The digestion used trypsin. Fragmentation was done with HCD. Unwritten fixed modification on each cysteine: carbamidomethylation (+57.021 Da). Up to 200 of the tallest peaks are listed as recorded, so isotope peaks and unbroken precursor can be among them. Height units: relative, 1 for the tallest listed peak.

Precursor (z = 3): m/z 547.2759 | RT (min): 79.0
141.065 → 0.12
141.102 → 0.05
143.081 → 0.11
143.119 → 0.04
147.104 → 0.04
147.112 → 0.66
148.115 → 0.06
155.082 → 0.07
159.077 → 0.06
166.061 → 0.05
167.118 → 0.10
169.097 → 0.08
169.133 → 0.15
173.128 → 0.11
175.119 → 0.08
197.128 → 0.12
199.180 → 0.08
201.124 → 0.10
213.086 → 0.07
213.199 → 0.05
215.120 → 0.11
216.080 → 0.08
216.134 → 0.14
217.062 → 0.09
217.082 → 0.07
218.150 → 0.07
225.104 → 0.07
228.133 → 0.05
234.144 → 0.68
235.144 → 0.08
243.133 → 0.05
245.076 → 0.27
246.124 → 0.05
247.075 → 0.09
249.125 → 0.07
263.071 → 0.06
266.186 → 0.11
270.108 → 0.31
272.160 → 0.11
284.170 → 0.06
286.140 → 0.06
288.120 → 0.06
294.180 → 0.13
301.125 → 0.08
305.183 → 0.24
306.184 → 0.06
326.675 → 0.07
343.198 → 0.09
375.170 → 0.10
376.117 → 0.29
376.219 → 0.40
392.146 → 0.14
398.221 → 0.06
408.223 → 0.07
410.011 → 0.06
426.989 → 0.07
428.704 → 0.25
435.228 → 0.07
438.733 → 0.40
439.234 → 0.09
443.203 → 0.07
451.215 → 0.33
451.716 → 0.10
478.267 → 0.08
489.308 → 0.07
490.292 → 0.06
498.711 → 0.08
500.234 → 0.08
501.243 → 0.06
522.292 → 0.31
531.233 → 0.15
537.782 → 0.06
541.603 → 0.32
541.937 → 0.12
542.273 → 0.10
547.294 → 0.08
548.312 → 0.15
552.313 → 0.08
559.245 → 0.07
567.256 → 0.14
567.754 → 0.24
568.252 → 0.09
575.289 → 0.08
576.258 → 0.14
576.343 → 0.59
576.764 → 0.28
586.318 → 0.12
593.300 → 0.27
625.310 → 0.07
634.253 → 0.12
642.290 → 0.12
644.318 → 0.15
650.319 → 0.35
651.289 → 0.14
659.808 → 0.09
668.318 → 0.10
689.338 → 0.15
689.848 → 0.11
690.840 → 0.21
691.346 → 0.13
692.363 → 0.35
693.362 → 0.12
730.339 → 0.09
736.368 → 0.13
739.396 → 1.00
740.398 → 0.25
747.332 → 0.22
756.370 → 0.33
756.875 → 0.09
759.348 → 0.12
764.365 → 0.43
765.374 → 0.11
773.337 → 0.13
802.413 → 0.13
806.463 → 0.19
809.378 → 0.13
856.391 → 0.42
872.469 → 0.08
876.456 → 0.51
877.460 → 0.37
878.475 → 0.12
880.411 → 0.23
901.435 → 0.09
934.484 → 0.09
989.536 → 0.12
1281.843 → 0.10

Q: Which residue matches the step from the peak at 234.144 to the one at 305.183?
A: That is a gap of 71.039, so it matches alanine (A) (residue mass 71.037).

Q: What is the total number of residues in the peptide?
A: 14 residues long.

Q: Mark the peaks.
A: y1 (147.11); y2 (234.14); y3 (305.18); y4 (376.22); y5 (489.31); y6 (576.34); y7 (739.40); y8 (876.46); y8^2+ (438.73); y9 (989.54); y12^2+ (690.84); y13^2+ (756.37); b3 (375.17); b5 (651.29); b6 (764.37); b7 (901.44); b7^2+ (451.22); b9^2+ (576.26); b11^2+ (668.32); y2-H2O (216.13); b5-NH3 (634.25); b6-NH3 (747.33); b9-H2O^2+ (567.26); b9-NH3^2+ (567.75); b11-NH3^2+ (659.81); a6 (736.37); precursor-NH3^3+ (541.60); int(AA) (143.08); int(SI-CO) (173.13); int(SI) (201.12); int(DE-CO) (217.08); int(DE) (245.08); int(MD) (247.08); int(SIA) (272.16); int(SIAA) (343.20); int(MDE) (376.12); int(DEF) (392.15); int(FIH) (398.22); int(IHYS) (501.24); y1 13C (148.12); y3 13C (306.18); y8^2+ 13C (439.23); b7^2+ 13C (451.72); precursor-NH3^3+ 13C (541.94); precursor-NH3^3+ 13C2 (542.27); b9-NH3^2+ 13C (568.25); y12^2+ 13C (691.35); y7 13C (740.40); y13^2+ 13C (756.88); b6 13C (765.37); y8 13C (877.46)

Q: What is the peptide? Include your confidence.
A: KMDEFIHYSIAASK
Assignment confidence: high, 99%
Alternatives: none close
Probably mixed in: GTEIVDTMVK (2+, m/z 546.78): b2 (159.08); b3 (288.12); y4 (478.27); y5 (593.30); y6 (692.36)